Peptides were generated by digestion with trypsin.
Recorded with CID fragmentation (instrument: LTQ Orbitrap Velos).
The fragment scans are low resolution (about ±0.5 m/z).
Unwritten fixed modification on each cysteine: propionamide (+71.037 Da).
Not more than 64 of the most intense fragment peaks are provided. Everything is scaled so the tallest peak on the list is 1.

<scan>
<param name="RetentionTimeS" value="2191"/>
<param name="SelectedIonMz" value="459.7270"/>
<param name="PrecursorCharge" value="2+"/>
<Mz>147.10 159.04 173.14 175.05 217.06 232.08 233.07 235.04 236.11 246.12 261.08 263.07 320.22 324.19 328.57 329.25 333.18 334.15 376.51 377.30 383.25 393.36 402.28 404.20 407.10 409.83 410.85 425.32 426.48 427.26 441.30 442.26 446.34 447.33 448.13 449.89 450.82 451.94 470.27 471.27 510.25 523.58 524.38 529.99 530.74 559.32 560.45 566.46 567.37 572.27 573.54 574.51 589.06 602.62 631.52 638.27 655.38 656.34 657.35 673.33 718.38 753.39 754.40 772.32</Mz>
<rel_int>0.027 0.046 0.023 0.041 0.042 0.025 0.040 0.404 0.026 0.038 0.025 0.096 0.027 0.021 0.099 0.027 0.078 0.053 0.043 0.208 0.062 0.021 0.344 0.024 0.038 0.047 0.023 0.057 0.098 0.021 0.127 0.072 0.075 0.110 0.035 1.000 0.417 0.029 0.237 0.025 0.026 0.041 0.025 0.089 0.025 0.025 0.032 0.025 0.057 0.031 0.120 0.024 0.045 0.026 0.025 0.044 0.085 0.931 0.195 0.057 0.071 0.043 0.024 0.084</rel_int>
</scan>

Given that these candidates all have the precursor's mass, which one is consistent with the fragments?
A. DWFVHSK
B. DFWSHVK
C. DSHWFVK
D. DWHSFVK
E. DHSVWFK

B
Matched b and y ions: 5 for A, 11 for B, 6 for C, 6 for D and 4 for E.

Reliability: confident
Peak identities: y1 = 147.10; y3 = 383.25; y4 = 470.27; y5 = 656.34; y6++ = 402.28; b2 = 263.07; b5 = 673.33; b6 = 772.32; b5-H2O = 655.38; a2 = 235.04; imm. W = 159.04; y4 iso1 = 471.27; y5 iso1 = 657.35